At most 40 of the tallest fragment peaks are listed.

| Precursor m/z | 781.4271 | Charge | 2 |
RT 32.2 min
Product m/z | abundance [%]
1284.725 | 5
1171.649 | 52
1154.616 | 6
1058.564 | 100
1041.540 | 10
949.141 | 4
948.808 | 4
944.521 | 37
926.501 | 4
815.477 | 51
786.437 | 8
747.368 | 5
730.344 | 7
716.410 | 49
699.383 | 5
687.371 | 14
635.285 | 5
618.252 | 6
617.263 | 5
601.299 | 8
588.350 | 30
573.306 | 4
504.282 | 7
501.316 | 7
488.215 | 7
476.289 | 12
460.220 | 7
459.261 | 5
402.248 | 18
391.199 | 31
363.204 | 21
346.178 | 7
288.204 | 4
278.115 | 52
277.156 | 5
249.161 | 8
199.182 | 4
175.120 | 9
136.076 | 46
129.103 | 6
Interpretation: GGYLLNEVQSVNLR, 0.99
PTMs: none
Elemental formula: C68H112N20O22
Share of listed intensity explained: 87%
Bonds covered: 11 of 13
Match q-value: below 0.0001
Protein match: Conserved domain protein (DVU_1985, Q72AK7)
Position in protein: 363-376
Taxon: Nitratidesulfovibrio vulgaris
Residues the ladder does not order: G1-Y3
Matched peaks:
175.120  y1
288.204  y2
402.248  y3
501.316  y4
588.350  y5
716.410  y6
815.477  y7
944.521  y8
1058.564  y9
1171.649  y10
1284.725  y11
278.115  b3
391.199  b4
504.282  b5
747.368  b7
699.383  y6-17
926.501  y8-18
1041.540  y9-17
1154.616  y10-17
601.299  b6-17
730.344  b7-17
363.204  a4
476.289  a5
249.161  int(YL-28)
277.156  int(YL)
136.076  Y immonium

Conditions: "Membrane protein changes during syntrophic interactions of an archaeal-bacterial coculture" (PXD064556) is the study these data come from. Species in the dataset: Nitratidesulfovibrio vulgaris str. Hildenborough and Methanococcus maripaludis S2. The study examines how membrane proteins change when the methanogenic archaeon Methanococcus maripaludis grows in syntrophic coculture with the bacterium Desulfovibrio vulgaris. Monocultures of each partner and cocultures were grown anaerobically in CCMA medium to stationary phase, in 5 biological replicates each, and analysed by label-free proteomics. The protease used was trypsin. Note that the data were acquired on Orbitrap Exploris 480 with HCD fragmentation.